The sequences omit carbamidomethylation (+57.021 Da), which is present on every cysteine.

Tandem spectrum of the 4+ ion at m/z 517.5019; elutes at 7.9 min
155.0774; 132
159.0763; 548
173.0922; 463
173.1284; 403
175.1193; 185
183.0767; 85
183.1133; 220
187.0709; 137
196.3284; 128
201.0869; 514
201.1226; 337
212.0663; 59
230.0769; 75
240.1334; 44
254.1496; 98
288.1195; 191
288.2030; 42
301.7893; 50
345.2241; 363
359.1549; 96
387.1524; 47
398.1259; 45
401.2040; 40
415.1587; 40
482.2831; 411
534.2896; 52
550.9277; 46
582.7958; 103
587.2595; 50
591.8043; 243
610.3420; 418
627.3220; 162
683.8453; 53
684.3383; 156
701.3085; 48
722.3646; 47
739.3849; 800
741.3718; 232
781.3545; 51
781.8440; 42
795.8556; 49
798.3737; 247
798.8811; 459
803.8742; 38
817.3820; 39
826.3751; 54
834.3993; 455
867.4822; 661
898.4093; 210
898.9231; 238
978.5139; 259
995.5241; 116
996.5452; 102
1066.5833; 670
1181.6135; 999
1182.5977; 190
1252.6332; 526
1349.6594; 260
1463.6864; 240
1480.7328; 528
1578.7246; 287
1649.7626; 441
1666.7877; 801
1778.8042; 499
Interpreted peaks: y1+ at 175.12; y2+ at 288.20; y3+ at 345.22; y4+ at 482.28; y5+ at 610.34; y6+ at 739.38; y7+ at 867.48; y8+ at 995.52; y9+ at 1066.58; y10+ at 1181.61; y11+ at 1252.63; y12++ at 683.85; y13+ at 1480.73; y14++ at 798.37; y15+ at 1666.79; y16++ at 898.41; b2+ at 201.12; b4+ at 401.20; b6+ at 587.26; b7+ at 701.31; y6-NH3+ at 722.36; y8-NH3+ at 978.51; y10-NH3++ at 582.80; y12-NH3+ at 1349.66; y13-NH3+ at 1463.69; y14-NH3+ at 1578.72; y15-NH3+ at 1649.76; y16-NH3+ at 1778.80; b2-H2O+ at 183.11; b3-H2O+ at 254.15; a2+ at 173.13; int. SA at 159.08; int. AE-CO at 173.09; int. AE-H2O at 183.08; int. AD at 187.07; int. AE at 201.09; int. DN at 230.08; int. SAE at 288.12; int. SAEA at 359.15; int. AEAD at 387.15; int. ADNN at 415.16; y14++ iso1 at 798.88
Sequence: ISAEADNNADAQKEQHGIR, 0.99
Chemical formula: C83H135N29O33
Protein: Trehalose-6-phosphate synthase (SMACR_06043, A0A8S8ZHB7)
Organism: Sordaria macrospora
Precursor neutral mass: 2065.978 Da
Residues the ladder does not order: I1-S2

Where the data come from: The sample derives from Sordaria macrospora. Conditions of this sample: strain: R19027 (wild type); genotype: wild type; genome: PRJNA391581; material: mycelium; time: 7 days; medium: BMM liquid medium; method: trypsin digestion, pH 8. Enzymatic digestion was performed using trypsin.